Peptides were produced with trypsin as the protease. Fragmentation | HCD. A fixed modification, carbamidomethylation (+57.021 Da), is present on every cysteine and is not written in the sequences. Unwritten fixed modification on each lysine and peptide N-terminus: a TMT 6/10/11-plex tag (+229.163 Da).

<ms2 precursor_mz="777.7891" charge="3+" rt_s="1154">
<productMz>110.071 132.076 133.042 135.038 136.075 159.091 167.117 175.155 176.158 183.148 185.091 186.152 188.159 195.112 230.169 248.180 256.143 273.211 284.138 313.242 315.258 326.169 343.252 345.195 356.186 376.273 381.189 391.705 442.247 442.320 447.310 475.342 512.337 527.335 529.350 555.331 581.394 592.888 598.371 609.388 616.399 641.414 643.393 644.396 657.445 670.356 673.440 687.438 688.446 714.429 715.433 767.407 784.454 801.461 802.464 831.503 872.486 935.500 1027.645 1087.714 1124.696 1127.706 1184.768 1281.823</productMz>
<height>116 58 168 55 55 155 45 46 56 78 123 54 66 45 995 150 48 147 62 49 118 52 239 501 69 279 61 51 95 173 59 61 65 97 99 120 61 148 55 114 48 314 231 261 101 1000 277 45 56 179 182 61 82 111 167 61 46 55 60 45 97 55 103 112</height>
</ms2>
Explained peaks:
y1 +K 376.273
y2 +V 475.342
y4 +PT 673.440
y6 +GK 1087.714
y7 +P 1184.768
y7^2 592.888
y8 +P 1281.823
y8^2 641.414
y11^2 +PPW 831.503
b1 +D 345.195
b2 +P 442.247
b3 +I 555.331
b4 +D 670.356
b5 +P 767.407
a3 527.335
internal-PID 326.169
internal-PPW 381.189
internal-PGK 512.337
internal-PPGK 609.388
immonium W 159.091
whole tag 230.169
Match: DPIDPPWPPGKPTVK, probability 0.99
Modified residues: only the fixed ones; Precursor mass error: -6.5 ppm